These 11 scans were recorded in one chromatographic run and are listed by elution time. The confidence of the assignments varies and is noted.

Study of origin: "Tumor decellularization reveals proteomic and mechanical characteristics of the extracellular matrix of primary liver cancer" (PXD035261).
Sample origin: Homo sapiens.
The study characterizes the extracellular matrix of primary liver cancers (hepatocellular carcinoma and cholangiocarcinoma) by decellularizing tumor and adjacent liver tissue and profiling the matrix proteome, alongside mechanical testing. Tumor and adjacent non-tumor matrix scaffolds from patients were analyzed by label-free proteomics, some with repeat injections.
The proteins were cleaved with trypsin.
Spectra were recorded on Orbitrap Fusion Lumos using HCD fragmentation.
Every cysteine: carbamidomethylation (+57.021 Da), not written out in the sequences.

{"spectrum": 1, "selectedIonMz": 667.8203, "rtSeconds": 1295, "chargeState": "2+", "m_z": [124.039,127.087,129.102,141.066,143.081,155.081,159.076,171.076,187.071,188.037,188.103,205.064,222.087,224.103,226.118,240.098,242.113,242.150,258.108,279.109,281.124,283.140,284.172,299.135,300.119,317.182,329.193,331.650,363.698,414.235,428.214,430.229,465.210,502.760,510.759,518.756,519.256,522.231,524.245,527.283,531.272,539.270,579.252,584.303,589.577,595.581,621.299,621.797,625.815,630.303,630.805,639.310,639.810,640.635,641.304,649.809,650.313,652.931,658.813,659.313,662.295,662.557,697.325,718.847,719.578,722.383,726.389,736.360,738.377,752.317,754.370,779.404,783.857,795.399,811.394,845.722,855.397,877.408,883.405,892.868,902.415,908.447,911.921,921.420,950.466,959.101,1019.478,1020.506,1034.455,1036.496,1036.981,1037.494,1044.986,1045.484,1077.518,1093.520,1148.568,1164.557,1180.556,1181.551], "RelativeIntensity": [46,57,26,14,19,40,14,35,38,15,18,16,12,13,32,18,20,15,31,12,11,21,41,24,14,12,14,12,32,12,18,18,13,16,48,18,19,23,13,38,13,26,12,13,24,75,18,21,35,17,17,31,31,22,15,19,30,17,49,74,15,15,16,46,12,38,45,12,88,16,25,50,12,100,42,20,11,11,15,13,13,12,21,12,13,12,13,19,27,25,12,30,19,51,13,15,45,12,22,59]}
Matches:
* GPSGPQGP(+15.99)GGPP(+15.99)GP(+15.99)K (less likely, 35%)
* GPSGP(+15.99)QGPGGPP(+15.99)GP(+15.99)K (less likely, 30%)
Precursor neutral mass: 1333.626 Da
Peak labels, assuming the first: y3 at 317.182, y4 at 430.229, y5 at 527.283, y6 at 584.303, y8 at 754.370, y9 at 811.394, y11 at 1036.496, y11++ at 518.756, y12 at 1093.520, y13 at 1180.556, y14++ at 639.310, b2 at 155.081, b3 at 242.113, b4 at 299.135, b6 at 524.245, y1-H2O at 129.102, y2-H2O at 242.150, y11-NH3 at 1019.478, y14-H2O++ at 630.303, b3-H2O at 224.103, b4-H2O at 281.124, a2 at 127.087, parent-H2O++ at 658.813, parent-NH3++ at 659.313, int. GPQ at 283.140, y11++ M+1 at 519.256, y14-H2O++ M+1 at 630.805, y14++ M+1 at 639.810, y11 M+1 at 1037.494

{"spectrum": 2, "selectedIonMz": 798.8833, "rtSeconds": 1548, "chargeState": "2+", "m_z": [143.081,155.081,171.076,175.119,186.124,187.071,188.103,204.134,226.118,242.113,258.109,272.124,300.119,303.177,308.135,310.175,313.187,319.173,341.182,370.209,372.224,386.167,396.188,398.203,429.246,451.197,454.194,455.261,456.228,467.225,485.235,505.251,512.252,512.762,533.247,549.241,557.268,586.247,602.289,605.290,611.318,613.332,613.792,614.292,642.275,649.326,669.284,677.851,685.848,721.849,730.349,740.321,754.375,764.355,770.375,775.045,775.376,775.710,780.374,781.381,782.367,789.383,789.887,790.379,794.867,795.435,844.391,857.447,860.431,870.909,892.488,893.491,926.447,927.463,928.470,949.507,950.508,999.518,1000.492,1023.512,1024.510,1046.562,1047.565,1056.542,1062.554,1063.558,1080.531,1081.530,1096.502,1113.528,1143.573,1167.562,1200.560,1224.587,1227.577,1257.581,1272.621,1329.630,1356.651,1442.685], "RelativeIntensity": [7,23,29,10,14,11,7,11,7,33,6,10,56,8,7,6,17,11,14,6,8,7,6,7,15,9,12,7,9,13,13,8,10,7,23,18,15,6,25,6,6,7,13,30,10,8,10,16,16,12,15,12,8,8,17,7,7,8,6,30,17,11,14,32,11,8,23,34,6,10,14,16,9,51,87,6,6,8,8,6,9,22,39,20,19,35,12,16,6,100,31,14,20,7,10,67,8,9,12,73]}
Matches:
* GPP(+15.99)GESGAAGPTGP(+15.99)IGSR (less likely, 35%)
* GPP(+15.99)GESGAAGP(+15.99)TGPIGSR (less likely, 35%)
Precursor neutral mass: 1595.752 Da
Peak labels, assuming the first: y1 at 175.119, y3 at 319.173, y9 at 857.447, y11 at 999.518, y12 at 1056.542, y13 at 1143.573, y14 at 1272.621, y15 at 1329.630, y16 at 1442.685, y16++ at 721.849, y17++ at 770.375, b2 at 155.081, b5 at 454.194, b8 at 669.284, b9 at 740.321, y10-NH3++ at 456.228, parent-H2O++ at 789.887, parent-NH3++ at 790.379, int. AGP at 226.118, int. TGP(+15.99) at 272.124, int. P(+15.99)GE at 300.119, int. GP(+15.99)IG at 341.182

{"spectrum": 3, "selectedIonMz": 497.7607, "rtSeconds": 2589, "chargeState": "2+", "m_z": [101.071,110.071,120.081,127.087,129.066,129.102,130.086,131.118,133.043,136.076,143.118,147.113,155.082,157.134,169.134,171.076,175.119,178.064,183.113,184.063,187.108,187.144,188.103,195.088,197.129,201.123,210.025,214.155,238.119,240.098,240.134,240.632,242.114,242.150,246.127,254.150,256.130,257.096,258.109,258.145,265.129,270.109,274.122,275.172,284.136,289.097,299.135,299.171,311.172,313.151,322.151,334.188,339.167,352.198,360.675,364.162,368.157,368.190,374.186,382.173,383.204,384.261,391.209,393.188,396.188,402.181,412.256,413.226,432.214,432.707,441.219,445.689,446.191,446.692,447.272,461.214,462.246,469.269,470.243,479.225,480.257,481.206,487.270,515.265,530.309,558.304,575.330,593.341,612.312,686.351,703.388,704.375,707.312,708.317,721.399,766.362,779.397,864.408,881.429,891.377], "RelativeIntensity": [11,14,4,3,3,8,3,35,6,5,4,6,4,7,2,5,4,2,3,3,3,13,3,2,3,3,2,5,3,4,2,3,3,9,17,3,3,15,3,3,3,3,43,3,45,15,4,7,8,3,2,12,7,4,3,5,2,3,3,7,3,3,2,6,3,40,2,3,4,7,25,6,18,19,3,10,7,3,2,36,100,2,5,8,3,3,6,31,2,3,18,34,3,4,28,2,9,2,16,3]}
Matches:
* LCQIPVHGA (almost certain, 99%)
Share of listed intensity explained: 56%; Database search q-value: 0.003; Source protein: Latent-transforming growth factor beta-binding protein 1 (LTBP1, Q14766); Precursor neutral mass: 993.507 Da
Peak labels: y3 at 284.136, y4 at 383.204, y5 at 480.257, y5++ at 240.632, y6 at 593.341, y7 at 721.399, y8 at 881.429, y8++ at 441.219, b2 at 274.122, b3 at 402.181, b4 at 515.265, b5 at 612.312, y2-H2O at 129.066, y7-NH3 at 704.375, y8-NH3 at 864.408, y8-NH3++ at 432.707, a2 at 246.127, a3 at 374.186, a4 at 487.270, int. PV-CO at 169.134, int. HG at 195.088, int. PV at 197.129, int. QI-CO at 214.155, int. QI at 242.150, int. CQ at 289.097, int. PVH at 334.188, int. PVHG at 391.209, int. IPVH at 447.272, Q immonium at 101.071, H immonium at 110.071, C(cam) immonium at 133.043

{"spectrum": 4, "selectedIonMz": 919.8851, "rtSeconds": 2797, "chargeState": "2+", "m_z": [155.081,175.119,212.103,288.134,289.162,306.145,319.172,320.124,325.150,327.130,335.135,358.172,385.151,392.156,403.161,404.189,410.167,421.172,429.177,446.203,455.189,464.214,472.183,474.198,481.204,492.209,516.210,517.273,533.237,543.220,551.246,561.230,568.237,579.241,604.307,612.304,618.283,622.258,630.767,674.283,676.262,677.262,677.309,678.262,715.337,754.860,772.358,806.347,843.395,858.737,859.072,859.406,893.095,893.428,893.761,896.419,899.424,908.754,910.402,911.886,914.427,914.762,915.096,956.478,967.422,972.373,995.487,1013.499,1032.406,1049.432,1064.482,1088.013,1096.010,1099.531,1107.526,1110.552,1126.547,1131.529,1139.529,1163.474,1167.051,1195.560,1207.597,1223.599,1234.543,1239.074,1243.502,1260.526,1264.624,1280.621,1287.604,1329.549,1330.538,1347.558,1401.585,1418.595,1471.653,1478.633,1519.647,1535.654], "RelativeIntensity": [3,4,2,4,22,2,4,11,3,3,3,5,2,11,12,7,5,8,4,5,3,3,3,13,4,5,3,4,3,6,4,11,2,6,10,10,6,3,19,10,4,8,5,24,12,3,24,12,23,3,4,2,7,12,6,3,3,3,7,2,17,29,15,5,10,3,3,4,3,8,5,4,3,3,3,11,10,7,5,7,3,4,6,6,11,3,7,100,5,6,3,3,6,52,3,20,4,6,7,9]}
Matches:
* DGFTASPNQDECLDNR (almost certain, 99%)
Share of listed intensity explained: 46%; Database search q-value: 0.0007; Source protein: Fibrillin-1 (FBN1, P35555); Precursor neutral mass: 1837.756 Da
Peak labels: y1 at 175.119, y2 at 289.162, y3 at 404.189, y4 at 517.273, y5 at 677.309, y6 at 806.347, y8 at 1049.432, y9 at 1163.474, y10 at 1260.526, y10++ at 630.767, y11 at 1347.558, y11++ at 674.283, y12 at 1418.595, y13 at 1519.647, b3 at 320.124, b4 at 421.172, b5 at 492.209, b6 at 579.241, y8-NH3 at 1032.406, y8-H2O++ at 516.210, y10-NH3 at 1243.502, y10-NH3++ at 622.258, y11-H2O at 1329.549, y11-NH3 at 1330.538, b4-H2O at 403.161, b5-H2O at 474.198, b6-H2O at 561.230, a5 at 464.214, a6 at 551.246, int. PN at 212.103, int. GFT-H2O at 288.134, int. GFT at 306.145, int. PNQD at 455.189

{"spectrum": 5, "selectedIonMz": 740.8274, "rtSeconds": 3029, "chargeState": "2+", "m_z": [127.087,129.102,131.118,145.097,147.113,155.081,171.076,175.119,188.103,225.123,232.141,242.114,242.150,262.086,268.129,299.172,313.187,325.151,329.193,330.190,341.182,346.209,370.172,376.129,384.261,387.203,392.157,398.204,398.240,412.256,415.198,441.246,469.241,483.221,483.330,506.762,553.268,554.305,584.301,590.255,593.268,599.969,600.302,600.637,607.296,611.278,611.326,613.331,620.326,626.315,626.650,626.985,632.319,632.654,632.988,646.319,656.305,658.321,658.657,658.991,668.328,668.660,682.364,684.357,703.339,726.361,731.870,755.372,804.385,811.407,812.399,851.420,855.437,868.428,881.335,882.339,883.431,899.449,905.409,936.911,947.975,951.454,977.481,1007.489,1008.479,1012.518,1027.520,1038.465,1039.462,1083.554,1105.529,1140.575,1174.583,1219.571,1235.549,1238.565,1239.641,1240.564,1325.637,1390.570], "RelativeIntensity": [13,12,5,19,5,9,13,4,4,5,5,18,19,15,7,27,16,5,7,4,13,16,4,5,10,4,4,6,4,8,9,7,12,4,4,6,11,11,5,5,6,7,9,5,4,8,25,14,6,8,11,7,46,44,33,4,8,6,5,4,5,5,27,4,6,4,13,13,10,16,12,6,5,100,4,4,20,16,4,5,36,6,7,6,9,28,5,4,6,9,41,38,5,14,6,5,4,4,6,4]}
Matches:
* TCNPGFTLNEDGR (highly likely, 90%)
Share of listed intensity explained: 12%; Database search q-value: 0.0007; Source protein: Fibulin-5 (FBLN5, Q9UBX5); Precursor neutral mass: 1479.640 Da
Peak labels: y1 at 175.119, y2 at 232.141, y5 at 590.255, y6 at 703.339, y7 at 804.385, y8 at 951.454, y9 at 1008.479, y10 at 1105.529, y10++ at 553.268, y11 at 1219.571, b2 at 262.086, b3 at 376.129

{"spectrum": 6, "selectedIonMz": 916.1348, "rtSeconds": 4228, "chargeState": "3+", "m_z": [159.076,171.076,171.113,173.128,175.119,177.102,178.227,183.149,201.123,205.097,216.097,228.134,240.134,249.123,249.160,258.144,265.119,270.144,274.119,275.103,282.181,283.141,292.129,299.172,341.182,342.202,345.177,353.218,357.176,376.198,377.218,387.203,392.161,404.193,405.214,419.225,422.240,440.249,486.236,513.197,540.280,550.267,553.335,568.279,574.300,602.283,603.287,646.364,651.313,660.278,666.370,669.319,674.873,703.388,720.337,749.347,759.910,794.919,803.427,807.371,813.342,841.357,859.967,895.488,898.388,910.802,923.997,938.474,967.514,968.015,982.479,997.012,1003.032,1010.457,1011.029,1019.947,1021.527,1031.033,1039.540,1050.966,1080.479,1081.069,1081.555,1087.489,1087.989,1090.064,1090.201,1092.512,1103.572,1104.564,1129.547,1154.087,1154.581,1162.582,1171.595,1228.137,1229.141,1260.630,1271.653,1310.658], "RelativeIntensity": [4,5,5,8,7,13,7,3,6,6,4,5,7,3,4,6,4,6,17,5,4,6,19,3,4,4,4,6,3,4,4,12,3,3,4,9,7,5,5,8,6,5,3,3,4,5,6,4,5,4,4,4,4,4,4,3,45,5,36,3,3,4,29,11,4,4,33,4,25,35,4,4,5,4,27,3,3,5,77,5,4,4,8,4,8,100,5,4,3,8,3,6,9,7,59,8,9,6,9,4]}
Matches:
* GFSLYTGSSGALSP(+15.99)GGPQAQIAPRPASR (highly likely, 90%)
Share of listed intensity explained: 72%; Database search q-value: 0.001; Source protein: EMILIN-1 (EMILIN1, Q9Y6C2); Precursor neutral mass: 2745.383 Da
Peak labels: y1 at 175.119, y6++ at 342.202, y12++ at 646.364, y13++ at 674.873, y14++ at 703.388, y15++ at 759.910, y16++ at 803.427, y17++ at 859.967, y18++ at 895.488, y19++ at 923.997, y20++ at 967.514, y21++ at 1011.029, y22++ at 1039.540, y23++ at 1090.064, y24++ at 1171.595, y25++ at 1228.137, y26++ at 1271.653, b2 at 205.097, b3 at 292.129, b4 at 405.214, b5 at 568.279, b6 at 669.319, y6-NH3 at 666.370, y16-NH3++ at 794.919, y22-NH3++ at 1031.033, y23-NH3++ at 1081.555, y24-H2O++ at 1162.582, b3-H2O at 274.119, b4-H2O at 387.203, b5-H2O at 550.267, b6-H2O at 651.313, b11-H2O at 1010.457, a2 at 177.102, a4 at 377.218, a5 at 540.280, int. TG at 159.076, int. P(+15.99)G at 171.076, int. SL-CO at 173.128, int. SL at 201.123, int. SGA at 216.097, int. YT at 265.119, int. IAP at 282.181, int. GPQ at 283.141, y20++ M+1 at 968.015

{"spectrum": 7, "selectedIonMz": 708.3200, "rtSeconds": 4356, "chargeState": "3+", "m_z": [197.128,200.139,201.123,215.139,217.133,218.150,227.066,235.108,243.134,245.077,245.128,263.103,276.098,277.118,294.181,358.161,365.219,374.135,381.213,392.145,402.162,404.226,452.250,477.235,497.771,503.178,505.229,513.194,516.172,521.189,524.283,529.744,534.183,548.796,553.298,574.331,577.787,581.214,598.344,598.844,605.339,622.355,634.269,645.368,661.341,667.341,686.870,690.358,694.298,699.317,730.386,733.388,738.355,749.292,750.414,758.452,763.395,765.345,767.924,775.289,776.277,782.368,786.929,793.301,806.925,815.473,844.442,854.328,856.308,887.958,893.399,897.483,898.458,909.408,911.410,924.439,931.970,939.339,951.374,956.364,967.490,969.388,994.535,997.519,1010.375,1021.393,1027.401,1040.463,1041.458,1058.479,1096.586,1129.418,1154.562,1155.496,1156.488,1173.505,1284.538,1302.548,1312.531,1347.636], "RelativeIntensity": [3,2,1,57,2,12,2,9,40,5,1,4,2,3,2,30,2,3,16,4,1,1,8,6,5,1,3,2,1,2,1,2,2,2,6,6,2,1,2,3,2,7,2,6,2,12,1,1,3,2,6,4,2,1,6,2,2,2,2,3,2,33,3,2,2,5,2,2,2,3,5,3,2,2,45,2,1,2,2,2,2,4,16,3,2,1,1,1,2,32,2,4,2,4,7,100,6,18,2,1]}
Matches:
* GW(+31.99)GPHCEICPFQGTVAFK (about even, 40%)
Precursor neutral mass: 2121.938 Da
Peak labels: y2 at 294.181, y3 at 365.219, y6 at 622.355, y7 at 750.414, y8 at 897.483, y9 at 994.535, y9++ at 497.771, y10 at 1154.562, y10++ at 577.787, y16++ at 924.439, b2 at 276.098, b7 at 856.308, b8 at 969.388, b9 at 1129.418, y7-NH3 at 733.388, b8-H2O at 951.374

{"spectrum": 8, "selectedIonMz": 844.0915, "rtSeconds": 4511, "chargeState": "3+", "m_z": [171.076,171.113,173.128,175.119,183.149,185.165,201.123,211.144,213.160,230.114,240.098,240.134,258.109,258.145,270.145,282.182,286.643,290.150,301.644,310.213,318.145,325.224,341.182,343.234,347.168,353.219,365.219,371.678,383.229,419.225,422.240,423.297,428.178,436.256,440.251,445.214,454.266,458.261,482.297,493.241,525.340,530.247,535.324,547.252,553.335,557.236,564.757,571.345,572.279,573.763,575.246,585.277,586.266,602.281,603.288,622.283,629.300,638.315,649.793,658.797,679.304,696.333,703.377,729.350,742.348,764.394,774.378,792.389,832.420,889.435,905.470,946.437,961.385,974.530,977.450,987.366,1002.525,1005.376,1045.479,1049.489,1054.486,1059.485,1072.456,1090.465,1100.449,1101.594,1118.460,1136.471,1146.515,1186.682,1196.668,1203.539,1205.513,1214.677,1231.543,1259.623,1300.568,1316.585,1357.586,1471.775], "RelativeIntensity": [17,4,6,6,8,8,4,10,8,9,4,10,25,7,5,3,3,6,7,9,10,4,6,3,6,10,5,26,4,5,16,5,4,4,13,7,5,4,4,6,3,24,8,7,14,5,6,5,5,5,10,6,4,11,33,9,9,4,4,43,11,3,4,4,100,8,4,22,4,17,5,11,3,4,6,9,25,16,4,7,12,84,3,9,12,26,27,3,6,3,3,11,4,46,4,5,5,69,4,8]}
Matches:
* IVPLPGPP(+15.99)GAEGLP(+15.99)GSP(+15.99)GFP(+15.99)GPQGDR (about even, 60%)
* IVPLP(+15.99)GPPGAEGLP(+15.99)GSP(+15.99)GFP(+15.99)GPQGDR (less likely, 10%)
Precursor neutral mass: 2529.253 Da
Peak labels, assuming the first: y1 at 175.119, y2 at 290.150, y3 at 347.168, y5 at 572.279, y5++ at 286.643, y6 at 629.300, y7 at 742.348, y7++ at 371.678, y8++ at 445.214, y9 at 946.437, y10 at 1059.485, y10++ at 530.247, y11 at 1146.515, y11++ at 573.763, y12 at 1203.539, y13 at 1316.585, y13++ at 658.797, y20++ at 977.450, y22++ at 1054.486, b2 at 213.160, b3 at 310.213, b4 at 423.297, b12 at 1101.594, b13 at 1214.677, b16 at 1471.775, y11-H2O++ at 564.757, y13-H2O++ at 649.793, y22-H2O++ at 1045.479, b13-H2O at 1196.668, a2 at 185.165, a13 at 1186.682, int. P(+15.99)G at 171.076, int. GL at 171.113, int. PL-CO at 183.149, int. PL at 211.144, int. GAE-H2O at 240.098, int. GAE at 258.109, int. P(+15.99)GF at 318.145, int. GLP(+15.99)G at 341.182, int. PLPG at 365.219, int. P(+15.99)GAEG at 428.178, int. PGPP(+15.99)GA at 493.241, int. P(+15.99)GSP(+15.99)GF at 575.246

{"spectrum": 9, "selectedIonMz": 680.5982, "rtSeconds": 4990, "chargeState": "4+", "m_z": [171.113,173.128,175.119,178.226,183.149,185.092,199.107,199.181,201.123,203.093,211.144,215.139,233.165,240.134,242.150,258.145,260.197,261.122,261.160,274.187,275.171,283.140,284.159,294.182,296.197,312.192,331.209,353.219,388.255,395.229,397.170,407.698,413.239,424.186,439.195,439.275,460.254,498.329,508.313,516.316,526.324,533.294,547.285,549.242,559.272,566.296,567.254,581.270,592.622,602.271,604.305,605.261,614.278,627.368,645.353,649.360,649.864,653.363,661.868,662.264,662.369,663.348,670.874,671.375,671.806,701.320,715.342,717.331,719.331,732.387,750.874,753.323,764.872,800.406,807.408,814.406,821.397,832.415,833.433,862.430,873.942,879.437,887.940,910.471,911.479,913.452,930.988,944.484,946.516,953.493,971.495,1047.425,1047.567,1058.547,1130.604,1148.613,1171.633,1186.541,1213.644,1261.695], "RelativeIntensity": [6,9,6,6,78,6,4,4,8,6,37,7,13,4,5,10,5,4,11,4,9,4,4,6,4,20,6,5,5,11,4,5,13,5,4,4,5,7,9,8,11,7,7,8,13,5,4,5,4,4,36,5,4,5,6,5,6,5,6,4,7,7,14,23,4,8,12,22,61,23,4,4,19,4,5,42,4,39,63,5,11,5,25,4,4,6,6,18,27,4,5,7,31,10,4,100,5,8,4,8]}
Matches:
* SVHN(-17.03)GAPAPVSGEKDVVFLLDGSEGVR (more likely than not, 65%)
Precursor neutral mass: 2718.364 Da
Peak labels: y1 at 175.119, y2 at 274.187, y3 at 331.209, y4 at 460.254, y5 at 547.285, y6 at 604.305, y7 at 719.331, y8 at 832.415, y18++ at 953.493, b6 at 549.242, b8 at 717.331, b9++ at 407.698, b10 at 913.452, b13 at 1186.541, b15++ at 715.342, b16++ at 764.872, b17++ at 814.406, b18++ at 887.940, b19++ at 944.484, b21++ at 1058.547, y7-H2O at 701.320, int. APA at 240.134, int. PVS at 284.159

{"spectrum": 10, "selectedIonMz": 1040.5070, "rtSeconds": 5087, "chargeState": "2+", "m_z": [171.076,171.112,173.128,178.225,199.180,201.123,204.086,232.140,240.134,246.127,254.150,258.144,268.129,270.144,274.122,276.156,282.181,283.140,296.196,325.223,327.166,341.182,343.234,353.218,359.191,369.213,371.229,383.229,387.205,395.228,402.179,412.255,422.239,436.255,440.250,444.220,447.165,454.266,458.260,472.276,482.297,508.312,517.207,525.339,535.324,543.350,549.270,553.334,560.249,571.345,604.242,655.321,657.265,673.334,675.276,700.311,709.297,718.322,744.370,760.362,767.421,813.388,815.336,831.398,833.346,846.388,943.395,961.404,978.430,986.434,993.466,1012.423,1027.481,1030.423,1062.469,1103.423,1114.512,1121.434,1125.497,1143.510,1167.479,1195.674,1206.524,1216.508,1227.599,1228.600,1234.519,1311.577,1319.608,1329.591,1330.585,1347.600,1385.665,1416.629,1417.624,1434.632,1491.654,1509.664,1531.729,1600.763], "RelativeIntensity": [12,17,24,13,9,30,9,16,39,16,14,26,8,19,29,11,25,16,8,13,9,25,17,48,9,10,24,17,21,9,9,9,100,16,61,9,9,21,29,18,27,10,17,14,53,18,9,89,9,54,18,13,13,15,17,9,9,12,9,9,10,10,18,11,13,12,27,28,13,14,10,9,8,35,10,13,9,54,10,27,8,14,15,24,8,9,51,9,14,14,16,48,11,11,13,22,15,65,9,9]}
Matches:
* VASISLPTSCASAGTQCLISG (highly likely, 90%)
Share of listed intensity explained: 35%; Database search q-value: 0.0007; Source protein: Serine protease 1 (PRSS1, P00760); Precursor neutral mass: 2078.999 Da
Peak labels: y3 at 276.156, y5 at 549.270, y10 at 993.466, y13 at 1311.577, y15 at 1509.664, b2 at 171.112, b3 at 258.144, b4 at 371.229, b5 at 458.260, b6 at 571.345, b16 at 1531.729, y7-H2O at 760.362, y12-H2O at 1206.524, y15-H2O at 1491.654, b3-H2O at 240.134, b4-H2O at 353.218, b5-H2O at 440.250, b6-H2O at 553.334, b13-H2O at 1227.599, b15-H2O at 1385.665, a4 at 343.234, a6 at 543.350, int. ASIS at 359.191, int. CLI at 387.205, int. QCL at 402.179, int. GTQC at 447.165, int. PTSCA at 517.207, int. PTSCAS at 604.242, b13-H2O M+1 at 1228.600

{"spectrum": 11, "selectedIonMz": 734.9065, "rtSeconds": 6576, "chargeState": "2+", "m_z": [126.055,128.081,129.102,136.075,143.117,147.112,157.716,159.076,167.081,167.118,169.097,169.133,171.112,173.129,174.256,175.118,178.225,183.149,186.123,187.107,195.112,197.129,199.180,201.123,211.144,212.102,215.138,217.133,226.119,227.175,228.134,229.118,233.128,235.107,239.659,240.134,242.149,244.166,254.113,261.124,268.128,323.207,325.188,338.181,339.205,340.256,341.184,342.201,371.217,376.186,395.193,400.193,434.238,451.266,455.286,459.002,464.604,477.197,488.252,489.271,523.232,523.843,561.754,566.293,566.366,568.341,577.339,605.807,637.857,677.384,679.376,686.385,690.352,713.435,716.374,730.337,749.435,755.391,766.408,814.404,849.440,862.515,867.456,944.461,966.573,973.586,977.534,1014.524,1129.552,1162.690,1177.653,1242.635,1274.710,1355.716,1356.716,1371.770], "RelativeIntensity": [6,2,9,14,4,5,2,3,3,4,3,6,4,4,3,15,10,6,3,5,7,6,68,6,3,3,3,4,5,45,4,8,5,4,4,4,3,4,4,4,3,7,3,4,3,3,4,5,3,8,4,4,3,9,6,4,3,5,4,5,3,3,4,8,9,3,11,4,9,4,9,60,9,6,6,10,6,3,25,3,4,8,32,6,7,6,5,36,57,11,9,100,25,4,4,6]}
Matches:
* IILN(+0.98)FTSLDLYR (almost certain, 99%)
Share of listed intensity explained: 53%; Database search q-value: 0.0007; Source protein: Bone morphogenetic protein 1 (BMP1, P13497); Precursor neutral mass: 1467.798 Da
Peak labels: y1 at 175.118, y2 at 338.181, y3 at 451.266, y4 at 566.293, y5 at 679.376, y6 at 766.408, y7 at 867.456, y8 at 1014.524, y9 at 1129.552, y10 at 1242.635, y11 at 1355.716, b2 at 227.175, b3 at 340.256, b4 at 455.286, y7-H2O at 849.440, a2 at 199.180, int. SL-CO at 173.129, int. SL at 201.123, int. LN(+0.98) at 229.118, int. ILN(+0.98) at 342.201, int. LN(+0.98)F at 376.186, int. ILN(+0.98)F at 489.271, Y immonium at 136.075, y11 M+1 at 1356.716